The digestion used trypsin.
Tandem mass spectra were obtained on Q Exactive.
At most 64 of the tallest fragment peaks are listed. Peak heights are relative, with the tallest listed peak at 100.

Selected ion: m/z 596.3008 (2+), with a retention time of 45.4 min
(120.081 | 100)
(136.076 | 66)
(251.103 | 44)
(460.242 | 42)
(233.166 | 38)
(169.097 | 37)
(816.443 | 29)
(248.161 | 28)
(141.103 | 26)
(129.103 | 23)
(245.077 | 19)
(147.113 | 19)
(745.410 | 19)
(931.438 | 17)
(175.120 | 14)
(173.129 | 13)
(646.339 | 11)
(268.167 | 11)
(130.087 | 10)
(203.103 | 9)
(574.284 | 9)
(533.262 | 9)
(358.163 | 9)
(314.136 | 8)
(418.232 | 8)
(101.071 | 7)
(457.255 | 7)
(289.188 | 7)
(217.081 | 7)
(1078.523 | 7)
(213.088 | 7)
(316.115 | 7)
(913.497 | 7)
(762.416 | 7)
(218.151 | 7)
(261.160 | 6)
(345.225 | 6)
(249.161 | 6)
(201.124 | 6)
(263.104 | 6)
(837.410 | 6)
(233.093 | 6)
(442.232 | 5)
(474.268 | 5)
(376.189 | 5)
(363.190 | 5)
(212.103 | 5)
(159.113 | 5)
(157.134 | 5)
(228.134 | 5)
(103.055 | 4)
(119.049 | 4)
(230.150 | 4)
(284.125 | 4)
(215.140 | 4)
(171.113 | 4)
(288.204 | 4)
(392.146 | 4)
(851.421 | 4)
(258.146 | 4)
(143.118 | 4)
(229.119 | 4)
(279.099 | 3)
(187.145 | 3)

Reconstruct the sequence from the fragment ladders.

The neutral mass calculated from the precursor m/z 596.3008 and charge 2+ is 1190.587 Da.

y ions: C-terminus first, starting mass water plus a proton (19.018):
y1 147.113: +128.095 = K
y2 218.151: +71.038 = A
y3 289.188: +71.037 = A
y4 418.232: +129.044 = E
y5 533.262: +115.030 = D
y6 646.339: +113.077 = L/I
y7 745.410: +99.071 = V
y8 816.443: +71.033 = A
y9 913.497: +97.054 = P
Mass difference, last y ion to MH+: 278.10 = possibly D + Y, or F + M (order not shown)

Partial sequence: {278.10}PAVLDEAAK. Leu and Ile weigh the same, so both are written L.

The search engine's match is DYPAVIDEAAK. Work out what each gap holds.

278.10 Da is DY, whose residues add up to 278.090.
Its calculated mass is 1190.582 Da, and the precursor gives 1190.587.

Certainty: 99%
Matched peaks: y1-H2O (129.103), y1-NH3 (130.087), imm Y (136.076), y1 (147.113), y2-NH3 (201.124), y2 (218.151), a2 (251.103), int PAV (268.167), b2 (279.099), y3 (289.188), int DEA (316.115), int IDE (358.163), y4 (418.232), y9++ (457.255), y5 (533.262), y6 (646.339), y7 (745.410), y8 (816.443), y9 (913.497)